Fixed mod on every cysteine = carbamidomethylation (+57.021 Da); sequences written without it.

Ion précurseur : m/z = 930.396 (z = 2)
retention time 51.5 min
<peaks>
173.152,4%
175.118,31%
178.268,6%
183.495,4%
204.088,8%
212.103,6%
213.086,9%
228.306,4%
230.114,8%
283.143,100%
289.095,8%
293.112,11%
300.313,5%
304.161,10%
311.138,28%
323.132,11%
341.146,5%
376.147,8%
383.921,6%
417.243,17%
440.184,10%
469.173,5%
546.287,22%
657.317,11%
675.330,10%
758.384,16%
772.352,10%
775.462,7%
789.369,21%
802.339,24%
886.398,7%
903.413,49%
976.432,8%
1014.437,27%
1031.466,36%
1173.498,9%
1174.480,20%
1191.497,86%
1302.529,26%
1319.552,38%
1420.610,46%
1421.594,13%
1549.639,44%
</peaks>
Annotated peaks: 175.118 is y1, 304.161 is y2, 417.243 is y3, 546.287 is y4, 675.330 is y5, 789.369 is y6, 903.413 is y7, 1031.466 is y8, 1191.497 is y9, 1319.552 is y10, 1420.610 is y11, 1549.639 is y12, 311.138 is b2, 440.184 is b3, 657.317 is y5-H2O, 772.352 is y6-NH3, 886.398 is y7-NH3, 1014.437 is y8-NH3, 1173.498 is y9-H2O, 1174.480 is y9-NH3, 1302.529 is y10-NH3, 283.143 is a2, 212.103 is internal TQ-H2O, 230.114 is internal TQ, 289.095 is internal QC, 293.112 is internal YE
Suggested sequence: FYETQCQNNEELER - high, 99%
PTMs: only the fixed ones
Explained intensity: 83%
Bonds covered: 12 of 13
Precursor neutral mass: 1858.777 Da
Order not shown by the fragments: F1-Y2

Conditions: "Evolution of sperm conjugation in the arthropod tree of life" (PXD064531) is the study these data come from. Experimental condition: organism: Cuerna striata; material: spermatostyles (pooled from several males); extract: SDS-PAGE gel slice, in-gel tryptic digest; fraction: gel slice 2. The peptides come from proteins digested with trypsin. Spectrometer: Orbitrap Fusion Lumos.